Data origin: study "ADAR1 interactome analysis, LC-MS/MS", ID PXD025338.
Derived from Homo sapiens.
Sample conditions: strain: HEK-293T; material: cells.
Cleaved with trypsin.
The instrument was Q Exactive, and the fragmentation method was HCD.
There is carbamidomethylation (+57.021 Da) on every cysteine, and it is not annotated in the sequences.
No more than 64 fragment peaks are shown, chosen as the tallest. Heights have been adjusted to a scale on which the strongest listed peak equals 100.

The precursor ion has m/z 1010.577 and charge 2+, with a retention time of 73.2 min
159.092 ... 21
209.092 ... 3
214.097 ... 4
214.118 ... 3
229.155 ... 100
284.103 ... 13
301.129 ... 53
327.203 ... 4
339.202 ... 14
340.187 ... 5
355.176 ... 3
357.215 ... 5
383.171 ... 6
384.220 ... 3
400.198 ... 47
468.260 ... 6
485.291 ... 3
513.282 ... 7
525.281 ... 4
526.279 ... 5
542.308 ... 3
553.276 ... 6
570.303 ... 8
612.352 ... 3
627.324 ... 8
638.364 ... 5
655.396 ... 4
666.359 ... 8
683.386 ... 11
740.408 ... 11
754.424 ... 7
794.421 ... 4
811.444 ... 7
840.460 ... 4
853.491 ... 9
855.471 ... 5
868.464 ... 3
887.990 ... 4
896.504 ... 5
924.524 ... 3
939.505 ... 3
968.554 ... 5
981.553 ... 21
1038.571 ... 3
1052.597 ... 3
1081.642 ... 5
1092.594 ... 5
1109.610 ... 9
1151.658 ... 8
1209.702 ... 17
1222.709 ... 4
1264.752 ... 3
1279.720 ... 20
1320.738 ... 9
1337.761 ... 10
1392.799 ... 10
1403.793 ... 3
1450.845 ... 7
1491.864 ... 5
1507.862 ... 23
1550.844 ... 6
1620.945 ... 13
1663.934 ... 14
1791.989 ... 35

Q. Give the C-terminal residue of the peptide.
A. Leucine or isoleucine (L/I).

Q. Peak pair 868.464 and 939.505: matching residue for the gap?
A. The observed gap, 71.041, agrees with the residue mass of alanine (A), 71.037.

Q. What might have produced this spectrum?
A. WNVLGLQGALLTHFLQPI
Estimated probability: 99%

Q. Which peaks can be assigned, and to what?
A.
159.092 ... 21 [Imm-W]
209.092 ... 3 [?]
214.097 ... 4 [?]
214.118 ... 3 [NV internal]
229.155 ... 100 [y2]
284.103 ... 13 [b2-NH3]
301.129 ... 53 [b2]
327.203 ... 4 [NVL internal]
339.202 ... 14 [y3-H2O]
340.187 ... 5 [y3-NH3]
355.176 ... 3 [?]
357.215 ... 5 [y3]
383.171 ... 6 [b3-NH3]
384.220 ... 3 [?]
400.198 ... 47 [b3]
468.260 ... 6 [?]
485.291 ... 3 [a4]
513.282 ... 7 [b4]
525.281 ... 4 [?]
526.279 ... 5 [HFLQ internal]
542.308 ... 3 [a5]
553.276 ... 6 [b5-NH3]
570.303 ... 8 [b5]
612.352 ... 3 [?]
627.324 ... 8 [?]
638.364 ... 5 [?]
655.396 ... 4 [a6]
666.359 ... 8 [b6-NH3]
683.386 ... 11 [b6]
740.408 ... 11 [?]
754.424 ... 7 [y6]
794.421 ... 4 [b7-NH3]
811.444 ... 7 [b7]
840.460 ... 4 [?]
853.491 ... 9 [?]
855.471 ... 5 [y7]
868.464 ... 3 [b8]
887.990 ... 4 [b16-NH3²⁺]
896.504 ... 5 [b16²⁺]
924.524 ... 3 [?]
939.505 ... 3 [b9]
968.554 ... 5 [y8]
981.553 ... 21 [?]
1038.571 ... 3 [?]
1052.597 ... 3 [b10]
1081.642 ... 5 [y9]
1092.594 ... 5 [?]
1109.610 ... 9 [?]
1151.658 ... 8 [?]
1209.702 ... 17 [y11]
1222.709 ... 4 [?]
1264.752 ... 3 [?]
1279.720 ... 20 [?]
1320.738 ... 9 [y12-NH3]
1337.761 ... 10 [y12]
1392.799 ... 10 [?]
1403.793 ... 3 [?]
1450.845 ... 7 [y13]
1491.864 ... 5 [?]
1507.862 ... 23 [y14]
1550.844 ... 6 [b14]
1620.945 ... 13 [y15]
1663.934 ... 14 [b15]
1791.989 ... 35 [b16]